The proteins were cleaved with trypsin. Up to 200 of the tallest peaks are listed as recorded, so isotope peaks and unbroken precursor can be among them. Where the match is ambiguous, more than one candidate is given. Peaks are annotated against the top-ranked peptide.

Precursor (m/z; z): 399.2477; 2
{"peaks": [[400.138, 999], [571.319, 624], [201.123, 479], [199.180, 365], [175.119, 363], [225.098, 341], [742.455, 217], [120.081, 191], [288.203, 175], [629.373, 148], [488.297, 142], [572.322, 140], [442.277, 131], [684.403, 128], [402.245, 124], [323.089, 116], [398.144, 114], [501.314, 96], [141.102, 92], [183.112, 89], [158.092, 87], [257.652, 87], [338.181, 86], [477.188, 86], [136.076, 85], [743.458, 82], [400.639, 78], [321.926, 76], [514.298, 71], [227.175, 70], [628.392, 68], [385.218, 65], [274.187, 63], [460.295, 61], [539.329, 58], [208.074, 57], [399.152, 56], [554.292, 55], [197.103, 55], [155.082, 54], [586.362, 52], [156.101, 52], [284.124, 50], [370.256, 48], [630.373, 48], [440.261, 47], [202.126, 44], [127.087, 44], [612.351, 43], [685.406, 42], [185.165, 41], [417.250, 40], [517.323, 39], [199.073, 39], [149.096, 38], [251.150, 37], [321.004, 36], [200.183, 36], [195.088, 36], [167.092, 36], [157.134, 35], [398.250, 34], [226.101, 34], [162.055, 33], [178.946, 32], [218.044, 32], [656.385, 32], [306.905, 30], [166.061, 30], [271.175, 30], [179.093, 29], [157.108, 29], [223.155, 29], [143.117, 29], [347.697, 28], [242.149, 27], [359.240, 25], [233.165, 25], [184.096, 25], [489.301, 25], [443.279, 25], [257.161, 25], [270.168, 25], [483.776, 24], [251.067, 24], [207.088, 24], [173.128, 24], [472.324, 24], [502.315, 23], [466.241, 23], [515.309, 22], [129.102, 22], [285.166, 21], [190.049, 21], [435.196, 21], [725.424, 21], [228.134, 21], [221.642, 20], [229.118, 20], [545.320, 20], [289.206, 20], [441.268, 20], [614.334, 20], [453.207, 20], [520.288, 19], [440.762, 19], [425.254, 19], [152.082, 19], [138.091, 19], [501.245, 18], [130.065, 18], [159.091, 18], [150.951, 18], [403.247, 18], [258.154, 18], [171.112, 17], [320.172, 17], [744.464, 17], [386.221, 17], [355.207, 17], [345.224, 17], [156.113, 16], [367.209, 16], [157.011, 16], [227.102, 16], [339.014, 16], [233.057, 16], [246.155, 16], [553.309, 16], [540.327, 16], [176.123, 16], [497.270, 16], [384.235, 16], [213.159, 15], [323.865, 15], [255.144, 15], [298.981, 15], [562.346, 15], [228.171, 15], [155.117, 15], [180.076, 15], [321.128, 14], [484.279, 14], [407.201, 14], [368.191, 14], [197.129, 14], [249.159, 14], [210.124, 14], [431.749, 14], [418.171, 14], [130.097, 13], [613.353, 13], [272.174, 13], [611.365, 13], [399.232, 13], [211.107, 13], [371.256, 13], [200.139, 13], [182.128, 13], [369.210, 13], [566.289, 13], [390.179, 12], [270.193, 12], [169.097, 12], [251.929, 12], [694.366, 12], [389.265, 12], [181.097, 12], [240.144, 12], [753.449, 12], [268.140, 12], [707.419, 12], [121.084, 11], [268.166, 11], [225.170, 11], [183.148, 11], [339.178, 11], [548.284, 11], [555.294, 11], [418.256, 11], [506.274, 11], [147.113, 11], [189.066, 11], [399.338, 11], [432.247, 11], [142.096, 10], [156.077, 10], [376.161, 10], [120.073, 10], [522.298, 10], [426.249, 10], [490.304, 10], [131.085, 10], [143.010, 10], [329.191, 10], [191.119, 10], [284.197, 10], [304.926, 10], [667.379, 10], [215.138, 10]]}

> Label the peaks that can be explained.
y1 +R: 175.119
y2 +V: 274.187
y3 +A: 345.224
y4 +P: 442.277
y4++: 221.642
y5 +E: 571.319
y6 +L: 684.403
b2 +IL: 227.175
y1-H2O: 157.108
y1-NH3: 158.092
y2-NH3: 257.161
y4-NH3: 425.254
y5-H2O: 553.309
y5-NH3: 554.292
y6-NH3: 667.379
a2: 199.180
internal-PAV: 268.166
y1 iso1: 176.123
a2 iso1: 200.183
y4 iso1: 443.279
y5-NH3 iso1: 555.294
y5 iso1: 572.322
y6 iso1: 685.406

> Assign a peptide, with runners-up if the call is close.
ILEPAVR
Match probability: 98%